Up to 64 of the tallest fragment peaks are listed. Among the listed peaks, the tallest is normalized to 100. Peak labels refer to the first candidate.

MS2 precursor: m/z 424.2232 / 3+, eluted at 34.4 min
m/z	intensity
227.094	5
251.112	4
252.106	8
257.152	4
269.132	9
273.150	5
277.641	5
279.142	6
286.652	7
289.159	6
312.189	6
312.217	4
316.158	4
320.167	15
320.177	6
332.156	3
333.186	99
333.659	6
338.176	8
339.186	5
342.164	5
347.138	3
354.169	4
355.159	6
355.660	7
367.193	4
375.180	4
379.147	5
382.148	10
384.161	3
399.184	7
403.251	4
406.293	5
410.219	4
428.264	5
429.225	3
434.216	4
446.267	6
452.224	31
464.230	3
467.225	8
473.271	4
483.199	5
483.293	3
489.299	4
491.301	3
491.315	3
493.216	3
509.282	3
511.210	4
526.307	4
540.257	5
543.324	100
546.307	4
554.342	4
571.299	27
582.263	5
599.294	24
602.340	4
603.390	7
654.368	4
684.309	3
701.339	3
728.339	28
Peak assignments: 333.186 [y3 +TGR] | 446.267 [y4 +I] | 543.324 [y5 +P] | 410.219 [y7++ +FE] | 338.176 [b3 +SIH] | 452.224 [b4 +N] | 599.294 [b5 +F] | 728.339 [b6 +E] | 316.158 [y3-NH3] | 428.264 [y4-H2O] | 526.307 [y5-NH3] | 654.368 [y6-H2O] | 320.167 [b3-H2O] | 434.216 [b4-H2O] | 582.263 [b5-NH3] | 355.660 [b6-H2O++] | 540.257 [b10-NH3++] | 571.299 [a5] | 252.106 [internal-HN] | 312.189 [internal-PIT]
Peptide candidates: {"SIHNFEPITGR": "99%"}
PTMs: none
Mass error: +0.9 ppm
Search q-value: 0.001
Cleavage: one end was not made by the enzyme
Residues the ladder does not order: S1-H3, T9-R11

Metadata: Sample origin: Flavobacterium johnsoniae. Conditions of this sample: medium: CYE medium. The protein sample was treated with trypsin for digestion. Data acquired on timsTOF Pro.